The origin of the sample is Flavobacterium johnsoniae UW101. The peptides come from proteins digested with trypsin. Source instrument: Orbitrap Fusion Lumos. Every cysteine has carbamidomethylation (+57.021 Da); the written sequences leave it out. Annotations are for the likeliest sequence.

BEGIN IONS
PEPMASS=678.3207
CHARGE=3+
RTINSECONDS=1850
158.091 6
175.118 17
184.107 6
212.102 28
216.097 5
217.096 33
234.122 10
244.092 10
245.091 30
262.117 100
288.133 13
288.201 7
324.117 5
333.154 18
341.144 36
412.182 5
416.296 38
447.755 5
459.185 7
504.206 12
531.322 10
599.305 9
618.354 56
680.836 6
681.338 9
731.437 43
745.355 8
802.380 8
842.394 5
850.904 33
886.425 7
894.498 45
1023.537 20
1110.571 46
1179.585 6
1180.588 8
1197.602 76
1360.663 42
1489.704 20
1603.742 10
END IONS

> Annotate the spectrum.
  175.12 y1
  288.20 y2
  416.30 y3
  531.32 y4
  618.35 y5
  731.44 y6
  894.50 y7
  447.76 y7++
  1023.54 y8
  1110.57 y9
  1197.60 y10
  599.31 y10++
  1360.66 y11
  680.84 y11++
  1489.70 y12
  745.36 y12++
  1603.74 y13
  802.38 y13++
  850.90 y14++
  886.43 y15++
  262.12 b2
  333.15 b3
  158.09 y1-NH3
  1179.59 y10-H2O
  842.39 y14-NH3++
  245.09 b2-NH3
  234.12 a2
  184.11 int. PN-CO
  212.10 int. PN
  216.10 int. NE-CO
  244.09 int. NE
  341.14 int. PNE
  412.18 int. APNE
  504.21 int. PNEY
  681.34 y11++ M+1
  1180.59 y10-H2O M+1

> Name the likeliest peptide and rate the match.
FNAPNEYSSEYISDKIR
Assignment confidence: 0.99